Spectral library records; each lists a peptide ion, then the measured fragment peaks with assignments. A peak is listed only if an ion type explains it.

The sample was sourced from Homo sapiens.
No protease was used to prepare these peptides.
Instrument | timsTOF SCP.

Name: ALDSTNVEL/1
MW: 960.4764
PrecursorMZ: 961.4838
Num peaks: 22
300.158 12 b3
303.133 5 internal-STN
315.168 5 internal-TNV
343.163 5 internal-NVE
387.192 13 b4
402.202 9 internal-STNV
418.159 14 internal-DSTN
444.213 5 internal-TNVE
460.240 6 a5
470.227 19 b5-18
474.258 6 y4
488.241 9 b5
575.297 7 y5
584.271 36 b6-18
585.255 19 b6-17
602.279 35 b6
673.356 20 a7
701.350 100 b7
777.360 7 y7
812.380 11 b8-18
830.395 35 b8
944.474 7 precursor-17
Assignment confidence: 0.99

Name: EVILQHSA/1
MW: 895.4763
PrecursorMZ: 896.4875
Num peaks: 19
314.150 34 y3
355.230 5 internal-ILQ
424.196 19 y4-18
425.184 8 y4-17
426.182 4 y4-17 M+1
437.278 13 b4-18
442.203 8 y4
455.287 10 b4
538.267 8 y5-17
555.292 47 y5
583.346 25 b5
650.367 5 y6-18
668.373 11 y6
669.387 4 y6 M+1
692.407 20 a6
702.395 23 b6-18
720.405 100 b6
807.439 42 b7
878.468 68 precursor-18
Assignment confidence: 0.99

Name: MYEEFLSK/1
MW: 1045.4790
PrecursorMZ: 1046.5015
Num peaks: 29
249.126 6 internal-EF-28
259.096 8 internal-EE
267.118 26 a2
277.121 13 internal-EF
293.116 9 internal-YE
295.112 23 b2
347.233 24 y3
388.151 4 internal-EEF-18
406.162 36 internal-EEF
422.157 23 internal-YEE
424.155 30 b3
477.229 10 internal-EFLS
494.297 56 y4
519.241 5 internal-EEFL
525.204 33 a4
526.198 4 a4 M+1
553.197 100 b4
569.224 20 internal-YEEF
605.327 11 y5-18
623.338 39 y5
672.268 50 a5
700.270 74 b5
752.381 28 y6
785.359 12 a6
813.353 11 b6
897.438 4 y7-18
900.383 6 b7
915.455 9 y7
1028.489 6 precursor-18
Assignment confidence: 0.99